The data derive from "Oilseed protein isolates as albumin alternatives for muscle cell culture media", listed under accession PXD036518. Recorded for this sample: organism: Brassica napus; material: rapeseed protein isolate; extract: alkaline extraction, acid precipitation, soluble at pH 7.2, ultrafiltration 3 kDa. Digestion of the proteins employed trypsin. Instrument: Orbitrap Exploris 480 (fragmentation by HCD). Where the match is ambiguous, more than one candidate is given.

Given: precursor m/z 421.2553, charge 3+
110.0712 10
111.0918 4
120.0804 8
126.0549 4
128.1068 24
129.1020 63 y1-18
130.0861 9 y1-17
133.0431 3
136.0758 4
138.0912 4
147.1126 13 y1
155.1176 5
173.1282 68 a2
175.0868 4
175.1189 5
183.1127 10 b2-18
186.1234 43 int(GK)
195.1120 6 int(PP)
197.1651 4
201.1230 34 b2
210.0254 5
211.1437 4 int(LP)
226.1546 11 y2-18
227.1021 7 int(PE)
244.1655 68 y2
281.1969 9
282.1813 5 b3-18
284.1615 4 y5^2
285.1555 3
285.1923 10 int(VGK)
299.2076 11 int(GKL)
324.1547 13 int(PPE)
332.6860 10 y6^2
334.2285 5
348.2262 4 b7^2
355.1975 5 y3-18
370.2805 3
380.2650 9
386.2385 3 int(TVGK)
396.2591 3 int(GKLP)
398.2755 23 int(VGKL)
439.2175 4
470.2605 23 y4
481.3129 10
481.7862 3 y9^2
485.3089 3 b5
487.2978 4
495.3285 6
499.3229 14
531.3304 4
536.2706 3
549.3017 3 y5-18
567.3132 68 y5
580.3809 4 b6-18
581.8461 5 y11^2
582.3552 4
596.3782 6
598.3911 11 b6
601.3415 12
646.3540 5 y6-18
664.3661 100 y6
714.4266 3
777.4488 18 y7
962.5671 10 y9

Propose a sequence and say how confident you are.
VTVGKLPPPEPK
Probability correct: 99%
Not ruled out: none found

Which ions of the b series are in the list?
b2, b5, b6 and b7.

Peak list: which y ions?
y1, y2, y4, y5, y6, y7, y9 and y11.

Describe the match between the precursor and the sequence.
Theoretical m/z 421.2553; mass error -0.1 ppm.